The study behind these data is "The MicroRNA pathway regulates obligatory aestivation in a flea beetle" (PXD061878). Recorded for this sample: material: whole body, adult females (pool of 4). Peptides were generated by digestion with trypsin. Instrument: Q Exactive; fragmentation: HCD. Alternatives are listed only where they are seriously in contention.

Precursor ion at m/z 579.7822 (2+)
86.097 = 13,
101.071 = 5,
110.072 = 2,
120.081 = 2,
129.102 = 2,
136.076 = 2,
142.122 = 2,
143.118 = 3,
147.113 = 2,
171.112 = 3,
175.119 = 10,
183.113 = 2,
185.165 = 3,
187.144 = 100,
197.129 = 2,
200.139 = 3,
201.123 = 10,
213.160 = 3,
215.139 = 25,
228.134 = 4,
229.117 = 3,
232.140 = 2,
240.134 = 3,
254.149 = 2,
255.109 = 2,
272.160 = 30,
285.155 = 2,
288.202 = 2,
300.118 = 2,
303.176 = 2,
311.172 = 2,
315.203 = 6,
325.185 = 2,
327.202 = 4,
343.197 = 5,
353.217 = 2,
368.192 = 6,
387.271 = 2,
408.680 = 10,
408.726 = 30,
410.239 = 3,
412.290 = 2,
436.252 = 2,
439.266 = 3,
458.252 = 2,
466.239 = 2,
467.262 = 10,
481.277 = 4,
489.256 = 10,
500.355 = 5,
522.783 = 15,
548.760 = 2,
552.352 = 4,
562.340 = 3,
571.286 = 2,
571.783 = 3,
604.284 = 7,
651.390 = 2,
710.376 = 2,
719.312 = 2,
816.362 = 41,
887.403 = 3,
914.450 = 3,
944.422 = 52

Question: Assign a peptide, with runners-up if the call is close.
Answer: TIGAPDDWAGR (very strong)

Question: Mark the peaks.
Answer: 175.119 y1 +R; 232.140 y2 +G; 303.176 y3 +A; 489.256 y4 +W; 604.284 y5 +D; 719.312 y6 +D; 816.362 y7 +P; 408.680 y7²⁺; 887.403 y8 +A; 944.422 y9 +G; 215.139 b2 +TI; 272.160 b3 +G; 343.197 b4 +A; 197.129 b2-H2O; 254.149 b3-H2O; 325.185 b4-H2O; 187.144 a2; 315.203 a4; 143.118 internal IG-CO; 171.112 internal IG; 86.097 Imm-L/I

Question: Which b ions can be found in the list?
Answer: b2, b3 and b4.

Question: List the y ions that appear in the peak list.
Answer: y1, y2, y3, y4, y5, y6, y7, y8 and y9.

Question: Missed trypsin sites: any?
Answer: It has none.